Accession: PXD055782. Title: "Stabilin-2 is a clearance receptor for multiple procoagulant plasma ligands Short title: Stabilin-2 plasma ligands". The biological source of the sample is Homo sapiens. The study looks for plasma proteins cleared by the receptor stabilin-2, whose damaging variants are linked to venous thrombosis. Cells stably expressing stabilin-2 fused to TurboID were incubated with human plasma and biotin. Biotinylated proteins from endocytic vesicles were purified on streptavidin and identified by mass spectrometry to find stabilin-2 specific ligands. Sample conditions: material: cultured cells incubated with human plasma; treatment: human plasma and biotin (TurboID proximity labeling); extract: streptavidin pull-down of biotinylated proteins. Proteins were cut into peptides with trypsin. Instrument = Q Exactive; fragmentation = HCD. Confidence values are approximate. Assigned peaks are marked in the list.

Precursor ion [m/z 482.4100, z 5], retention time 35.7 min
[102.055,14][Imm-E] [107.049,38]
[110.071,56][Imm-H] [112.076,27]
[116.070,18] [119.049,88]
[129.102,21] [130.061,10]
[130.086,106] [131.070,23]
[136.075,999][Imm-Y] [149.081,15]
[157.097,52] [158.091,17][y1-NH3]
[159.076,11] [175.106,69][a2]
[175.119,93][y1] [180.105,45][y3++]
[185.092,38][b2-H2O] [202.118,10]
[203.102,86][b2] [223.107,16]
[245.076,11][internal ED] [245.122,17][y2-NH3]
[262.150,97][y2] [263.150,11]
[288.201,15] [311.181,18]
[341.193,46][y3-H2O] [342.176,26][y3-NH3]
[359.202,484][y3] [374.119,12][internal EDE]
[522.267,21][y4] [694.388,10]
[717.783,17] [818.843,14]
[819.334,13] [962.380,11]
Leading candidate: TTEDEVHIC[Carbamidomethyl]HNQDGYSYPSR (high, 90%)
PTMs: carbamidomethylation on C9
Formula: C100H146N30O38S
Calculated mass: 2407.0135 Da
Share of listed intensity explained: 80%
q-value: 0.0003
Source protein: Low-density lipoprotein receptor (LDLR, P01130)
Position in protein: 831-850
Observed mass: 2407.014 Da